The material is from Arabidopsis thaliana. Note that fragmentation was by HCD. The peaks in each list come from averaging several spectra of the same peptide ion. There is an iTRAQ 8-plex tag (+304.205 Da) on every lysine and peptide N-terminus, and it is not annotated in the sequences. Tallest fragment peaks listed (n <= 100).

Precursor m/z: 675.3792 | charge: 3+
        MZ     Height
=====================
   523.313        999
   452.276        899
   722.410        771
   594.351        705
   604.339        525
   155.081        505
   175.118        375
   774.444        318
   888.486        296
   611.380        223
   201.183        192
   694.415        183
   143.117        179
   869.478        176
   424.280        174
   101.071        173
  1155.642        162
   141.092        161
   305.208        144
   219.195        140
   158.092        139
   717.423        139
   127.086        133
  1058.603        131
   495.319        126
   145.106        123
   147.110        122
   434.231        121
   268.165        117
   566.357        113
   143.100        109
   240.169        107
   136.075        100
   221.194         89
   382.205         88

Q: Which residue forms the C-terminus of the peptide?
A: R, arginine.

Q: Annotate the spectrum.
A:
ion	m/z
b2	523.313
b1	452.276
b4	722.410
b3	594.351
y6	604.339
PG internal	155.081
y1	175.118
y8	774.444
y9	888.486
a4	694.415
b5	869.478
a1	424.280
imm(Q)	101.071
y12	1155.642
intact tag	305.208
y1-NH3	158.092
y7	717.423
PG-CO internal	127.086
a2	495.319
y4	434.231
PGL internal	268.165
a3	566.357
PGLN internal	382.205

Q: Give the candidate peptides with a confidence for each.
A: FAAQFPGLNGLGLSTAR, 99%

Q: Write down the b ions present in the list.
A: b1, b2, b3, b4 and b5.

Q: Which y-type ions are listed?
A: y1, y4, y6, y7, y8, y9 and y12.

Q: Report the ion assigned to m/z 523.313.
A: m/z 523.313 is assigned as b2, that is, the first 2 residues (FA), charge 1+.